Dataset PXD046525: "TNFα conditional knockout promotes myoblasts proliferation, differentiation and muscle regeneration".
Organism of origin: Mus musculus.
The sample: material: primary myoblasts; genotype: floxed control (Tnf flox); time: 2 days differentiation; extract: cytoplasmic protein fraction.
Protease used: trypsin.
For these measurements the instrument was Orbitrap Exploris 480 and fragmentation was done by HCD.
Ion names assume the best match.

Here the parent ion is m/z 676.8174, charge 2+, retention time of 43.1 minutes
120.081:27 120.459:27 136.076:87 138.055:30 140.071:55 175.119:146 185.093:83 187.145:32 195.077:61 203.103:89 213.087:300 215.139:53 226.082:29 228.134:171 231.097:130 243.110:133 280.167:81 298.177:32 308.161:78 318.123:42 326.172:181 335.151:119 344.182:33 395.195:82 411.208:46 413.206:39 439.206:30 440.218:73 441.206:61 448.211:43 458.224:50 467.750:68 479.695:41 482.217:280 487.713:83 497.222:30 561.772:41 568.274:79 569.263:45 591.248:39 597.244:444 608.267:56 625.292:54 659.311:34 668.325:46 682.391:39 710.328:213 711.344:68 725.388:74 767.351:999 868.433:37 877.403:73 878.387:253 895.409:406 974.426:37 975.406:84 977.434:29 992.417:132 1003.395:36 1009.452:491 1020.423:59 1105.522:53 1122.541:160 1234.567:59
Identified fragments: 175.12 = y1+ | 335.15 = y2+ | 482.22 = y3+ | 597.24 = y4+ | 710.33 = y5+ | 767.35 = y6+ | 895.41 = y7+ | 448.21 = y7++ | 1009.45 = y8+ | 1122.54 = y9+ | 561.77 = y9++ | 231.10 = b2+ | 344.18 = b3+ | 458.22 = b4+ | 318.12 = y2-NH3+ | 877.40 = y7-H2O+ | 878.39 = y7-NH3+ | 439.21 = y7-H2O++ | 992.42 = y8-NH3+ | 213.09 = b2-H2O+ | 326.17 = b3-H2O+ | 440.22 = b4-H2O+ | 568.27 = b5-H2O+ | 569.26 = b5-NH3+ | 625.29 = b6-H2O+ | 203.10 = a2+ | 187.15 = int TL-CO | 215.14 = int TL | 228.13 = int LN | 243.11 = int NQ | 120.08 = immonium F
Potential peptides:
1. ETLNQGLDFC(cam)R | 99%
Formula: C56H89N17O20S; Matched intensity: 75%; Protein: Lanosterol synthase (Lss, Q8BLN5); Location: 559-569; Species: Mus musculus